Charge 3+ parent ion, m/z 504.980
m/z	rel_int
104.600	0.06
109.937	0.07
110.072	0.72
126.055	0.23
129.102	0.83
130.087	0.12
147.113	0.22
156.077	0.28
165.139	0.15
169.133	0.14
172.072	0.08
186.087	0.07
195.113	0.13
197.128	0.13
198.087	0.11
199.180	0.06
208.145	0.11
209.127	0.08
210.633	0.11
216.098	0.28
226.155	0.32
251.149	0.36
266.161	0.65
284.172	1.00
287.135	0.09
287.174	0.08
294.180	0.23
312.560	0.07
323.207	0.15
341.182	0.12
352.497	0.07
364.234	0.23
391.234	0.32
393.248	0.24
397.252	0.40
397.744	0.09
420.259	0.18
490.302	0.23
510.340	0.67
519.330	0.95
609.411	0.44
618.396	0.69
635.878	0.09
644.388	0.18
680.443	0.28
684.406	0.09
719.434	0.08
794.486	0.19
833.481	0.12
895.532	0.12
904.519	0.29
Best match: KPPPVVTNAVIIHK
Probability correct: 99%
Alternatives: -
Elemental formula: C71H121N19O17 | Theoretical neutral mass: 1511.9188 Da | Explained intensity: 90% | Bonds covered: 12 of 13 | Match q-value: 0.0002 | Source protein: Complement factor H-like (LOC106598656, A0ABM3EHC4) | Organism: Salmo salar | Precursor neutral mass: 1511.918 Da | Order not shown by the fragments: K1-P2
Fragment matches: y1 147.11; y2 284.17; y3 397.25; y4 510.34; y5 609.41; y6 680.44; y7 794.49; y7++ 397.74; y8 895.53; y12++ 644.39; b2 226.16; b3 323.21; b4 420.26; b4++ 210.63; b5 519.33; b6 618.40; b7 719.43; b8 833.48; b9 904.52; y1-H2O 129.10; y1-NH3 130.09; y2-H2O 266.16; y12-NH3++ 635.88; y13-NH3++ 684.41; b2-H2O 208.15; b2-NH3 209.13; PV-CO internal 169.13; NA internal 186.09; PP internal 195.11; PV internal 197.13; TN-H2O internal 198.09; TN internal 216.10; IH internal 251.15; TNA internal 287.14; PPV internal 294.18; IIH internal 364.23; PPPV internal 391.23; PPVV internal 393.25; PPPVV internal 490.30; immonium H 110.07

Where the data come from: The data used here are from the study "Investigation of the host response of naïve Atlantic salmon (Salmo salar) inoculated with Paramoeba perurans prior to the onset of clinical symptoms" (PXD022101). Source species: Salmo salar. The digest was prepared with trypsin. Data were collected with HCD fragmentation on Q Exactive.